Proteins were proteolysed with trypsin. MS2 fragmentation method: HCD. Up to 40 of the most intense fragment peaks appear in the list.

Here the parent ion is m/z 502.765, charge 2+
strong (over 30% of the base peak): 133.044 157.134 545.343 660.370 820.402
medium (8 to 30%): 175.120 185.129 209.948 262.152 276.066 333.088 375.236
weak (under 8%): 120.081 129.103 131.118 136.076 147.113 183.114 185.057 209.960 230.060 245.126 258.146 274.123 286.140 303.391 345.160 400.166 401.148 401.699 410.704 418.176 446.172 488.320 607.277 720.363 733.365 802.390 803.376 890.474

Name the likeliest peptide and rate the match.
1. ALC[+57.0215]DGLISR (0.99)

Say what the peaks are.
- 133.04: Imm-C(cam)
- 157.13: a2
- 175.12: y1
- 185.13: b2
- 245.13: y2-NH3
- 262.15: y2
- 274.12: internal LC[+57.0215]
- 276.07: internal C[+57.0215]D
- 286.14: internal DGL
- 333.09: internal C[+57.0215]DG
- 345.16: b3
- 375.24: y3
- 401.70: y7-H2O++
- 410.70: y7++
- 446.17: internal LC[+57.0215]DG
- 488.32: y4
- 545.34: y5
- 660.37: y6
- 802.39: y7-H2O
- 803.38: y7-NH3
- 820.40: y7

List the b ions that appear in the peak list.
b2 and b3.

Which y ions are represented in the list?
y1, y2, y3, y4, y5, y6 and y7.